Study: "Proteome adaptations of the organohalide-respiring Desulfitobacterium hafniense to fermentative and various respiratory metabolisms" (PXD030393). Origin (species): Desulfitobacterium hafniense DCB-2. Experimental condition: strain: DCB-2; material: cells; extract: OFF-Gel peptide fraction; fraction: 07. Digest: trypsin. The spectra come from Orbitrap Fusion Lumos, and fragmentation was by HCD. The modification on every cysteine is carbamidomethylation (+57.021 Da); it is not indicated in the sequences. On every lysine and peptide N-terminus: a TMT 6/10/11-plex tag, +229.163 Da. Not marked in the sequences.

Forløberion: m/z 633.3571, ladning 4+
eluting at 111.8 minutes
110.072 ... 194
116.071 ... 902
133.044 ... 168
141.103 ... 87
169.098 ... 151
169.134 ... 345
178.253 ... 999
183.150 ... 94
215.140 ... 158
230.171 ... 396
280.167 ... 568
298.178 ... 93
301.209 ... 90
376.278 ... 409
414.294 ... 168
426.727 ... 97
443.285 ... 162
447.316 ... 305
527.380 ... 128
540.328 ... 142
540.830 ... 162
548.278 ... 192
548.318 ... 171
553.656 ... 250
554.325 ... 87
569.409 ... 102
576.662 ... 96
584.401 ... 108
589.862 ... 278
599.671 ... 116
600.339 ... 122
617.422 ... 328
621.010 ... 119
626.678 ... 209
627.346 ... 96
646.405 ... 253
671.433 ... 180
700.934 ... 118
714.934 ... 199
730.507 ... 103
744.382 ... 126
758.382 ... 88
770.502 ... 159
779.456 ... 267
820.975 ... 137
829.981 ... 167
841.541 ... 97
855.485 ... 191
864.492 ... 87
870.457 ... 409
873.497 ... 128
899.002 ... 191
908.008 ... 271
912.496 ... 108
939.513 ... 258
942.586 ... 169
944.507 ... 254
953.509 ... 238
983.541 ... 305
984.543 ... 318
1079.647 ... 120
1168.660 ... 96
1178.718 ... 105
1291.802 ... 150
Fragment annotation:
ion	m/z
y1	116.071
int. PVT-H2O	280.167
cleaved tag	230.171
b10++	589.862
b13++	779.456
b16-H2O++	944.507
b11++	646.405
b14+++	553.656
b16++	953.509
b12++	714.934
imm. H	110.072
b5	671.433
b8	942.586
imm. C(cam)	133.044
b2	414.294
b14++	829.981
b9++ M+1	540.830
b6	770.502
y2	215.140
b11	1291.802
b9++	540.328
b14-H2O++	820.975
b3	527.380
b15++	873.497
b9	1079.647
b4	584.401
b10	1178.718
b7	841.541
int. PVT	298.178
b1	301.209
b15-H2O++	864.492
Possible sequences:
  AILGSVATHVLHETSCPVTIVP (confidence 0.99)
Mods: only the fixed ones; Molecular formula: C110[13C]4H189N28[15N]O33S; Precursor error: +6.5 ppm; Explained intensity: 49%; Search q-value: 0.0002; Protein: UspA domain protein (Dhaf_0870, B8FX47); Protein positions: 119-140; Precursor neutral mass: 2529.399 Da; Stretches of unproven order: P17-I20